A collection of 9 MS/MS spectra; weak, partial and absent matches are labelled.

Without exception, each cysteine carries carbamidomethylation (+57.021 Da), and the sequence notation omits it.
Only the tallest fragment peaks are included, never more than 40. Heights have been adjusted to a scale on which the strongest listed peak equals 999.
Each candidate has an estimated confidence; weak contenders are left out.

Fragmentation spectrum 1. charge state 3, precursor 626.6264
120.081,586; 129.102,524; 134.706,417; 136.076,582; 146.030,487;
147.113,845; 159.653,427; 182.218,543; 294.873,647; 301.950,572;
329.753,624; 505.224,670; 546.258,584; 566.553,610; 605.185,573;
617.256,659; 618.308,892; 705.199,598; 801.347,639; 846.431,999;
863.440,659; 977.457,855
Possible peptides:
  LNENSQDVMEVLEDNK at M+1: 90%
Cleavages seen: 6 of 15
Taxon: Trichoplusia ni
Labelled peaks: 129.102 = y1-H2O; 147.113 = y1; 505.224 = y4; 618.308 = y5; 801.347 = b7; 846.431 = y7; 977.457 = y8

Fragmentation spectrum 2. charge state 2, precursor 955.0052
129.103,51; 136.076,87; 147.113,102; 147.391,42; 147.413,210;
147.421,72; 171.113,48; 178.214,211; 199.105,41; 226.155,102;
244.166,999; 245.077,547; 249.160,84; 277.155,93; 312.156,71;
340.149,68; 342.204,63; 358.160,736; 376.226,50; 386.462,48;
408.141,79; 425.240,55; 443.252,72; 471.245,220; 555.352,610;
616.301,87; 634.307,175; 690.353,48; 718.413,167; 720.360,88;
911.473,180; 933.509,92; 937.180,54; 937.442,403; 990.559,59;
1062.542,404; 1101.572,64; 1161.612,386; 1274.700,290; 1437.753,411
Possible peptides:
  EDLIYIVESQYPTIPK at M+1: 99%
Cleavages seen: 11 of 15
Taxon: Trichoplusia ni
Labelled peaks: 129.103 = y1-H2O; 136.076 = immonium Y; 147.113 = y1; 171.113 = int PT-CO; 199.105 = int PT; 226.155 = y2-H2O; 244.166 = y2; 245.077 = b2; 249.160 = int IY-CO; 277.155 = int IY; 340.149 = b3-H2O; 342.204 = int DLI; 358.160 = b3; 376.226 = int YIV; 443.252 = a4; 471.245 = b4; 555.352 = y5; 616.301 = b5-H2O; 634.307 = b5; 718.413 = y6; 933.509 = y8; 1062.542 = b9; 1161.612 = y10; 1274.700 = y11; 1437.753 = y12

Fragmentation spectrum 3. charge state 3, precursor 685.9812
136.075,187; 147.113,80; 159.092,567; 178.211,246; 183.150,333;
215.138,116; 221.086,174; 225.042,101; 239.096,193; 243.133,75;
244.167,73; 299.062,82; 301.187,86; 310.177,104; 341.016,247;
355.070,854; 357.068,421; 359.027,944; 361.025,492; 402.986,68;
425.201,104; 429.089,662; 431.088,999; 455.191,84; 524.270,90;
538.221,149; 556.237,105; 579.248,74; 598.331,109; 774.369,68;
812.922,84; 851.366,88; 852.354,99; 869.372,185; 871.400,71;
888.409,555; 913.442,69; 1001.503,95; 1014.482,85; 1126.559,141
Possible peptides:
  PNENTPSEWLNSYVDYK: 99%
Precursor mass error: -0.2 ppm
Cleavages seen: 10 of 16
Taxon: Trichoplusia ni
Labelled peaks: 136.075 = immonium Y; 147.113 = y1; 159.092 = immonium W; 310.177 = y2; 425.201 = y3; 455.191 = b4; 524.270 = y4; 538.221 = b5-H2O; 556.237 = b5; 774.369 = y6; 851.366 = b8-H2O; 852.354 = b8-NH3; 869.372 = b8; 871.400 = y7-NH3; 888.409 = y7; 1001.503 = y8

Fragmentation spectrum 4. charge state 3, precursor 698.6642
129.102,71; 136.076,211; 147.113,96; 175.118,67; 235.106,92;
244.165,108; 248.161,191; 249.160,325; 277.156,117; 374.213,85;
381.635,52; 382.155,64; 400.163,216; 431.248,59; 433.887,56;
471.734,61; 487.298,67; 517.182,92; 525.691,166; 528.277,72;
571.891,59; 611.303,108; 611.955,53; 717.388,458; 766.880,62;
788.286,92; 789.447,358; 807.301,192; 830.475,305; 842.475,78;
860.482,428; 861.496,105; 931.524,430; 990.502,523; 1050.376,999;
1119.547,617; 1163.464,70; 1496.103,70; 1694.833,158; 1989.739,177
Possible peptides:
  DFHYN[+0.9840]EQDLAAGKNEITK: 85%
Precursor mass error: +0.3 ppm
Cleavages seen: 9 of 17
Taxon: Trichoplusia ni
Labelled peaks: 129.102 = y1-H2O; 136.076 = immonium Y; 147.113 = y1; 235.106 = a2; 248.161 = y2; 382.155 = b3-H2O; 400.163 = b3; 517.182 = b8-NH3++; 525.691 = b8++; 611.303 = y16+++; 789.447 = y7; 807.301 = b6; 842.475 = y8-H2O; 860.482 = y8; 931.524 = y9; 1050.376 = b8; 1163.464 = b9; 1694.833 = y15

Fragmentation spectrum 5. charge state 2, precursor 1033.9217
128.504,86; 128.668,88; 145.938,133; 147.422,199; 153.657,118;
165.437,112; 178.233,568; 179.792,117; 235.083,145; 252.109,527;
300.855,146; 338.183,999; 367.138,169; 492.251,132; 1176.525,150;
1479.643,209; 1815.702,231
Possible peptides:
  NHDGYTSDTAESTSFDYR at M+1: 90%
Cleavages seen: 5 of 17
Taxon: Trichoplusia ni
Labelled peaks: 235.083 = b2-NH3; 252.109 = b2; 338.183 = y2; 367.138 = b3; 1176.525 = y10; 1479.643 = y13

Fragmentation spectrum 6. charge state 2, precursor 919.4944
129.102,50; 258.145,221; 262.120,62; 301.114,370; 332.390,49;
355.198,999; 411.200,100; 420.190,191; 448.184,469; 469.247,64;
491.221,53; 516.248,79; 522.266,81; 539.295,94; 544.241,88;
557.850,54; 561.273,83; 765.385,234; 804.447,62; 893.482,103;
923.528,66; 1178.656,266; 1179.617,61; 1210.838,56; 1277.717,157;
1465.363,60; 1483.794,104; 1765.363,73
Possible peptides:
  DANFIVTAIKPAQNPPAA: 99%
Precursor mass error: +0.5 ppm
Cleavages seen: 9 of 17
Taxon: Trichoplusia ni
Labelled peaks: 258.145 = y3; 262.120 = int NF; 301.114 = b3; 355.198 = y4; 411.200 = int PAQN; 420.190 = a4; 448.184 = b4; 469.247 = y5; 544.241 = b5-NH3; 561.273 = b5; 765.385 = y8; 893.482 = y9; 1178.656 = y12; 1277.717 = y13; 1483.794 = b14

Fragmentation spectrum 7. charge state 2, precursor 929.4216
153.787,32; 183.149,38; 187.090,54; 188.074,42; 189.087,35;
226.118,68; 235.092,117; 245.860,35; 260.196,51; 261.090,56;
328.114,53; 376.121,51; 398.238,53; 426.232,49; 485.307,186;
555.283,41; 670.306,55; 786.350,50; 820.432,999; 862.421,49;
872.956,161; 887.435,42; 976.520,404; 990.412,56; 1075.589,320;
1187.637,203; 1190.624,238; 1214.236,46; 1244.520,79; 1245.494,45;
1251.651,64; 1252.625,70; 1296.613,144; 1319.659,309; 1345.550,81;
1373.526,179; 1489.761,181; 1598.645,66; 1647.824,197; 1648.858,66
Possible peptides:
  MMGELTEGFPEEPQIK with a sodium ion in place of a proton (+21.982 Da) (unlocalised): 40%
Labelled peaks: 235.092 = a2; 260.196 = y2; 485.307 = y4; 862.421 = y7; 1296.613 = y11; 1373.526 = b12; 1598.645 = b14

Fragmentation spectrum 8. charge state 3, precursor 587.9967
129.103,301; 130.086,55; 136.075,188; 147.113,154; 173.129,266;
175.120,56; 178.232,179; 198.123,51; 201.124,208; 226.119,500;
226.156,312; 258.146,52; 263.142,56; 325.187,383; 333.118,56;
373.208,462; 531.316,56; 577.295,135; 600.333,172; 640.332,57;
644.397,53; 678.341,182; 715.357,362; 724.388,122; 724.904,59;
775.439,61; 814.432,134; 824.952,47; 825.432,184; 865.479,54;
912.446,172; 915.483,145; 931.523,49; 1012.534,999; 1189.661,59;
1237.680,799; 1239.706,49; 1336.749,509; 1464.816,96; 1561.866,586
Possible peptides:
  LSPQVPKPTVN[+0.9840]NIPEK: 95%
Precursor mass error: +0.6 ppm
Cleavages seen: 12 of 15
Taxon: Trichoplusia ni
Labelled peaks: 129.103 = y1-H2O; 130.086 = y1-NH3; 147.113 = y1; 173.129 = a2; 198.123 = int PQ-CO; 201.124 = b2; 226.119 = int PQ; 226.156 = int PK; 258.146 = y2-H2O; 325.187 = int PQV; 373.208 = y3; 600.333 = y5; 640.332 = int PTVN[+0.9840]NI; 715.357 = y6; 724.388 = y13-NH3++; 814.432 = y7; 824.952 = y15++; 915.483 = y8; 931.523 = b9-NH3; 1012.534 = y9; 1237.680 = y11; 1336.749 = y12; 1464.816 = y13; 1561.866 = y14

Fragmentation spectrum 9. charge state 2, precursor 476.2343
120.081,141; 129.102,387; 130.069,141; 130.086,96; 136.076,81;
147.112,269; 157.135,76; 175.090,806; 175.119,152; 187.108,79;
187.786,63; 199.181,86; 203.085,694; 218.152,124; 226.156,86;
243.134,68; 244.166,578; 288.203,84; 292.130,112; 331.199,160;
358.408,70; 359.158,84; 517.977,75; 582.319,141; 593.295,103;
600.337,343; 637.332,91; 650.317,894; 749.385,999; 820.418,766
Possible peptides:
  MAVGFDSPK: 99%
Precursor mass error: +0.9 ppm
Cleavages seen: 7 of 8
Labelled peaks: 120.081 = immonium F; 129.102 = y1-H2O; 130.086 = y1-NH3; 147.112 = y1; 175.090 = a2; 203.085 = b2; 226.156 = y2-H2O; 244.166 = y2; 331.199 = y3; 593.295 = y5; 650.317 = y6; 749.385 = y7; 820.418 = y8

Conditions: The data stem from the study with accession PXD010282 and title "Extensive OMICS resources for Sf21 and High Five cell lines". Species listed for the study: Spodoptera frugiperda and Trichoplusia ni. The sample was digested using trypsin. Fragment peaks have been charge-reduced to 1+ wherever their charge could be determined.